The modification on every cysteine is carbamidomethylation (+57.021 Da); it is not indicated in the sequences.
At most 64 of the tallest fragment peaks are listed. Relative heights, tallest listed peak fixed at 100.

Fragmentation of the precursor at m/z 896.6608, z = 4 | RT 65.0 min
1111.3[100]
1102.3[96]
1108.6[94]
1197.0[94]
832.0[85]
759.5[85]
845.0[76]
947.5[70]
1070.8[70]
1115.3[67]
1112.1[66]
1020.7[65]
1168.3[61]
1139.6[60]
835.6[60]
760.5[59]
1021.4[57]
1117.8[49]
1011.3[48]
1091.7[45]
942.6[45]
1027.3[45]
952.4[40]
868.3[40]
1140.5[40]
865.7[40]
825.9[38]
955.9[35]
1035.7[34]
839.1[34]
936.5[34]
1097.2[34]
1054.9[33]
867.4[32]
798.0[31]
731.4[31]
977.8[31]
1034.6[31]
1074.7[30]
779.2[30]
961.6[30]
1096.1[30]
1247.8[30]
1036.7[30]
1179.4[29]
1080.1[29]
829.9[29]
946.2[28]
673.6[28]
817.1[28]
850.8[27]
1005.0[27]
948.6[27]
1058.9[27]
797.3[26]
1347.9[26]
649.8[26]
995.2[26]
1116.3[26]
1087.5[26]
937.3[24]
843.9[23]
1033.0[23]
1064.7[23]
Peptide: KECENCDCLQGFQLTHSLGGGTGSGMGTLLIS(fo)K [0.45] or KECENCDCLQGFQLTHSLGGGTGSGMGT(fo)LLISK [0.35]
These differ only in where the modification sits.
Fragment ions (first sequence): 759.5: y7 | 947.5: y9 +GM | 1034.6: y10 +S | 1091.7: y11 +G | 1011.3: b16(2+) | 1054.9: b17(2+) +S | 1111.3: b18(2+) +L | 1139.6: b19(2+) +G | 1168.3: b20(2+) +G | 1197.0: b21(2+) +G | 1347.9: b25(2+) | 995.2: b28(3+) +MGT | 1033.0: b29(3+) +L | 850.8: y18(2+) or b23(3+) | 942.6: b15(2+) or b26(3+) | 948.6: y9 M+1

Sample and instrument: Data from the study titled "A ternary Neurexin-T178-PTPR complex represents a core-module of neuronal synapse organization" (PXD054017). Species listed for the study: Mus musculus and Rattus norvegicus. The sample: material: brain membrane fraction; genotype: NRX3 knockout; treatment: affinity purification with anti-NRX3; method: Orbitrap Elite, CID top10. Digestion of the proteins employed trypsin. Fragmentation type: CID. Fragment m/z values are accurate only to about 0.5.